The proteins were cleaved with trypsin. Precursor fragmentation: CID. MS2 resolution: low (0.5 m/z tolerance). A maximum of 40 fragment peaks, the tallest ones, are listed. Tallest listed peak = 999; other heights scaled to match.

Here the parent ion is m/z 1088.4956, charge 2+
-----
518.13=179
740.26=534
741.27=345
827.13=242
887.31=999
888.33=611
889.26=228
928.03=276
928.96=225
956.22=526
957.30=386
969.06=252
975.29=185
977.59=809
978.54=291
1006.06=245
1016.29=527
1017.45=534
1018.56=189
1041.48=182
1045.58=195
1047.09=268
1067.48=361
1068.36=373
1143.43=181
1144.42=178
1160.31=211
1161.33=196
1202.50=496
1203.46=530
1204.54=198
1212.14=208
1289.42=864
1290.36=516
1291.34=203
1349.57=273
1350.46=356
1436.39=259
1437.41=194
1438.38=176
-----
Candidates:
1. [+57.0215]-YFDDQTFWEFPHLAVGF (70%)
Fragment annotation:
* 740.26 = y7+
* 887.31 = y8+
* 1016.29 = y9+
* 1202.50 = y10+
* 1349.57 = y11+
* 827.13 = b6+
* 1160.31 = b8+
* 1289.42 = b9+
* 1436.39 = b10+
* 928.03 = b14++
* 1006.06 = b16++
* 956.22 = b7-H2O+
* 888.33 = y8+ iso1
* 957.30 = b7-H2O+ iso1
* 1290.36 = b9+ iso1
* 1437.41 = b10+ iso1